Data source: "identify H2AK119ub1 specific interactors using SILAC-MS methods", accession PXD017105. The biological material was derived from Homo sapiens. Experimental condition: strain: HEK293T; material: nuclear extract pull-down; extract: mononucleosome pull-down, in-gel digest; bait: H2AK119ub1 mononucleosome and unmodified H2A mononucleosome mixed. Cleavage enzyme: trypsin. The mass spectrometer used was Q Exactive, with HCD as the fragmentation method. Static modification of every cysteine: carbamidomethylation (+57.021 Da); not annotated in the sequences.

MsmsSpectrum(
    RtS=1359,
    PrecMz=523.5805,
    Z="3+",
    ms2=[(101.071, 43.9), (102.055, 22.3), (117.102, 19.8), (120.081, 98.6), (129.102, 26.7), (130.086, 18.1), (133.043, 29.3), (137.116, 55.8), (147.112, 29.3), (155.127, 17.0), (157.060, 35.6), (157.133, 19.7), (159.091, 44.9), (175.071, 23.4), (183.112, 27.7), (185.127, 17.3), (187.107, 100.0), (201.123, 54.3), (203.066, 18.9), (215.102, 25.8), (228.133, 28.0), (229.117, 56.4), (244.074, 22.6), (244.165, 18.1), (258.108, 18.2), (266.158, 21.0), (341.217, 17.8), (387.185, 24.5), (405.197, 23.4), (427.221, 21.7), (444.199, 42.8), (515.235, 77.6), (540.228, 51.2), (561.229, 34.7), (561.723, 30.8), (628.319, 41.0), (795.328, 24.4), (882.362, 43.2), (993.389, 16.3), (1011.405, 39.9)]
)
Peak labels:
- 155.127: y1
- 444.199: y3
- 515.235: y4
- 628.319: y5
- 203.066: b2
- 137.116: y1-H2O
- 266.158: y2-H2O
- 175.071: a2
- 102.055: E immonium
- 133.043: C(cam) immonium
- 159.091: W immonium
Interpretation: SDWK[Label:13C(6)15N(2)]EDTALACEK[Label:13C(6)15N(2)]
Estimated confidence: 85%
Mods: a heavy SILAC label on K4 and a heavy SILAC label on K13 | Theoretical neutral mass: 1567.7159 Da | Precursor neutral mass: 1567.720 Da